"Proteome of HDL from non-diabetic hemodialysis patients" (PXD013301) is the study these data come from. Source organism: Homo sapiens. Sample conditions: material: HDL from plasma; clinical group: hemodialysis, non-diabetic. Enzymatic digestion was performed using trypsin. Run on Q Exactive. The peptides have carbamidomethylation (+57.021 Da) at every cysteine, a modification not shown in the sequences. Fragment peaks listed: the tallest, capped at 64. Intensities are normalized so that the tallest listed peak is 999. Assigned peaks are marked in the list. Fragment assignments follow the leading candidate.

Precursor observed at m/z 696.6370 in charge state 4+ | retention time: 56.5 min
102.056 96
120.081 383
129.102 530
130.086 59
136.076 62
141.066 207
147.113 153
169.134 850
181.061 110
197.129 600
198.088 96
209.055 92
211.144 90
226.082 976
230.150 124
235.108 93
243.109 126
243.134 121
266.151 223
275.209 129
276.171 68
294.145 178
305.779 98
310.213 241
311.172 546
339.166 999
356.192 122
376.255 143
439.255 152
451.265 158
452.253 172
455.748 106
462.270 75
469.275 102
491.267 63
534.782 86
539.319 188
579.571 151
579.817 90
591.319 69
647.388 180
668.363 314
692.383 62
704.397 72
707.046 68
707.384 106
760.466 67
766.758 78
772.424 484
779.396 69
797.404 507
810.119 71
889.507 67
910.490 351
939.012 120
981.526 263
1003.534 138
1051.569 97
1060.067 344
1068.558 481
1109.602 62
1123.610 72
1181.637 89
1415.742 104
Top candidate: no confident match
Observed mass: 2782.519 Da